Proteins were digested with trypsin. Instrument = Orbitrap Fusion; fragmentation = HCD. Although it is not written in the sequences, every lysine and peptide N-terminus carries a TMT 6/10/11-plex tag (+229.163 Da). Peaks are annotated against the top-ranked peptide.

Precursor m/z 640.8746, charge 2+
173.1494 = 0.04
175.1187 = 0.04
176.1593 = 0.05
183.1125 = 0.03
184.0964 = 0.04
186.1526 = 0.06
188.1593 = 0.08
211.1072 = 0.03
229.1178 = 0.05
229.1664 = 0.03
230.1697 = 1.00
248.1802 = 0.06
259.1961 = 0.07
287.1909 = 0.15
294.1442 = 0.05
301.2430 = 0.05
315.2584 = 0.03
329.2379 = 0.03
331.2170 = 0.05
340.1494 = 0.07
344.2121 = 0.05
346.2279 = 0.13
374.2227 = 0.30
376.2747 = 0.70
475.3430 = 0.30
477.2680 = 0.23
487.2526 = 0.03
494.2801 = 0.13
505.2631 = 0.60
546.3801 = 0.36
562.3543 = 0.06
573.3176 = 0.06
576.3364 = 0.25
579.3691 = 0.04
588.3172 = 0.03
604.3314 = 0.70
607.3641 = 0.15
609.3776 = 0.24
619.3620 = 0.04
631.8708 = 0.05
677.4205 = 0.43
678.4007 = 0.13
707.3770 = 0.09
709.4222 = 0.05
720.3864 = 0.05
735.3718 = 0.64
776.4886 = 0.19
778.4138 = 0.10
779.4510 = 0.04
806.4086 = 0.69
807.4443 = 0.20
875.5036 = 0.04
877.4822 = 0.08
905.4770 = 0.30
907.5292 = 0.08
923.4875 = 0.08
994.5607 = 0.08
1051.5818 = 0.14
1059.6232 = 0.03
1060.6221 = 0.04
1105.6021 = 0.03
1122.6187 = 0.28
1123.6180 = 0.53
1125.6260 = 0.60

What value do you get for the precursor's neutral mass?
Using (m/z − 1.00728) × 2, the mass is 1279.735 Da.

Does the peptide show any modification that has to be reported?
No, there is none to report.

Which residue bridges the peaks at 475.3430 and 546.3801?
They sit 71.0371 apart, and that matches alanine (A) (residue mass 71.0371).

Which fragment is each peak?
intact tag at 230.1697 | a1 at 259.1961 | b1 at 287.1909 | a2 at 346.2279 | b2 at 374.2227 | y1 at 376.2747 | y2 at 475.3430 | a3 at 477.2680 | b3-H2O at 487.2526 | b3 at 505.2631 | y3 at 546.3801 | a4 at 576.3364 | b4 at 604.3314 | precursor-H2O 2+ at 631.8708 | y4 at 677.4205 | a5 at 707.3770 | b5 at 735.3718 | y5 at 776.4886 | a6 at 778.4138 | b6 at 806.4086 | a7 at 877.4822 | b7 at 905.4770 | y6 at 907.5292 | y7 at 994.5607

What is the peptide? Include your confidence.
GSMVMAVK
Chance of being right: 0.99
Next best: none

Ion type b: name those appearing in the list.
b1, b2, b3, b4, b5, b6 and b7.

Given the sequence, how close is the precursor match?
Compared with the calculated m/z (640.8772), the error amounts to -4.0 ppm.